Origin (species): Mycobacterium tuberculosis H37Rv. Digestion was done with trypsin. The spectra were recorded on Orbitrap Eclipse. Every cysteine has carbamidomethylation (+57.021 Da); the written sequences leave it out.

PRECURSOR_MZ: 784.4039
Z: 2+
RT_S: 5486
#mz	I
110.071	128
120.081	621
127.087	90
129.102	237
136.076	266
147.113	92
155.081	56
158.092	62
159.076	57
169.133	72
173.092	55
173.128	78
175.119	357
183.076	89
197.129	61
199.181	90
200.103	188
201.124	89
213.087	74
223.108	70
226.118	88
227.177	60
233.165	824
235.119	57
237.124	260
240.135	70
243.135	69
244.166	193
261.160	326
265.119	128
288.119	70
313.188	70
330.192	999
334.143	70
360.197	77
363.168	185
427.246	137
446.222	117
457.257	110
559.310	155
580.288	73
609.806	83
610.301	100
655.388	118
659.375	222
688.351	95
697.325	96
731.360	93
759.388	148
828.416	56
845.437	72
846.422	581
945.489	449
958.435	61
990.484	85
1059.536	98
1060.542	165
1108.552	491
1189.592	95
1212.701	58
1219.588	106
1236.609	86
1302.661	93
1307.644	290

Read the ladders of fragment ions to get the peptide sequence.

Precursor m/z 784.4039, charge 2+, neutral mass 1566.793 Da.

y ions in order from the C-terminus, measured from water plus a proton (19.018):
y1 147.113: +128.095 = K
y2 244.166: +97.053 = P
y4 446.222: +202.056 = perhaps D + S (order unknown)
y5 559.310: +113.088 = L/I
y6 688.351: +129.041 = E
y7 759.388: +71.037 = A
y8 846.422: +87.034 = S
y9 945.489: +99.067 = V
y10 1108.552: +163.063 = Y
y11 1236.609: +128.057 = Q
y12 1307.644: +71.035 = A
The whole peptide (MH+) lies 260.16 above the last y ion, matching perhaps F + L/I (order unknown)

Combined: [260.16]AQYVSAEL[202.056]PK. These steps give only the mass of each gap. Each L may be isoleucine.

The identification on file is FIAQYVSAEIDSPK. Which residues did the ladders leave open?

260.16 = FI (calculated 260.152)
202.056 = DS (calculated 202.059)
The peptide's calculated mass is 1566.793 Da.

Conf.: 99%
What each peak is: Imm-F at 120.081 | y1-18 at 129.102 | Imm-Y at 136.076 | y1 at 147.113 | int. SA at 159.076 | int. AQ at 200.103 | a2 at 233.165 | int. EI at 243.135 | y2 at 244.166 | b2 at 261.160 | int. SAE at 288.119 | y3-18 at 313.188 | int. AQY at 363.168 | y4 at 446.222 | y5 at 559.310 | y11-18^2+ at 609.806 | y11-17^2+ at 610.301 | y6 at 688.351 | y7 at 759.388 | y8-18 at 828.416 | y8 at 846.422 | y9 at 945.489 | y10 at 1108.552 | b11-18 at 1219.588 | y11 at 1236.609 | y12 at 1307.644